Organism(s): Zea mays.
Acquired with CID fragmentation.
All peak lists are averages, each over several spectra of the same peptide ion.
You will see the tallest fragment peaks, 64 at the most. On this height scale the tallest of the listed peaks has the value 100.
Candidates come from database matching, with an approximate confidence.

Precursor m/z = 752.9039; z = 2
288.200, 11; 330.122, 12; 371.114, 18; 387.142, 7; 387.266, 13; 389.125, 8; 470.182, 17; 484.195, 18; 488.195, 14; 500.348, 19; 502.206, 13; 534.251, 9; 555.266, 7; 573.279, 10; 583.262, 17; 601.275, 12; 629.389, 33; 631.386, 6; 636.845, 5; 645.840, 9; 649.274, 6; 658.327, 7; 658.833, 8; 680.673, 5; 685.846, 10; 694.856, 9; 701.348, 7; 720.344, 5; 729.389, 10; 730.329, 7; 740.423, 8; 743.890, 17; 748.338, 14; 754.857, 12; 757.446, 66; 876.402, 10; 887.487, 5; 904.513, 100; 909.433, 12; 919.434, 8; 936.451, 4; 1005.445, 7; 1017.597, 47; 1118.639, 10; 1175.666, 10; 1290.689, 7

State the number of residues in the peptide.
Residues: 13.

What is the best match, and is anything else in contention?
VDDGTLFQEIVLR
Certainty: 0.99

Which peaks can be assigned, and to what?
[(288.200, "y2"), (387.266, "y3"), (500.348, "y4"), (629.389, "y5"), (757.446, "y6"), (904.513, "y7"), (1017.597, "y8"), (1118.639, "y9"), (1175.666, "y10"), (1290.689, "y11"), (645.840, "y11 2+"), (330.122, "b3"), (387.142, "b4"), (488.195, "b5"), (601.275, "b6"), (748.338, "b7"), (876.402, "b8"), (1005.445, "b9"), (740.423, "y6-NH3"), (887.487, "y7-NH3"), (636.845, "y11-H2O 2+"), (694.856, "y12-NH3 2+"), (470.182, "b5-H2O"), (583.262, "b6-H2O"), (730.329, "b7-H2O"), (573.279, "a6"), (720.344, "a7"), (743.890, "p-H2O 2+"), (389.125, "internal DDGT")]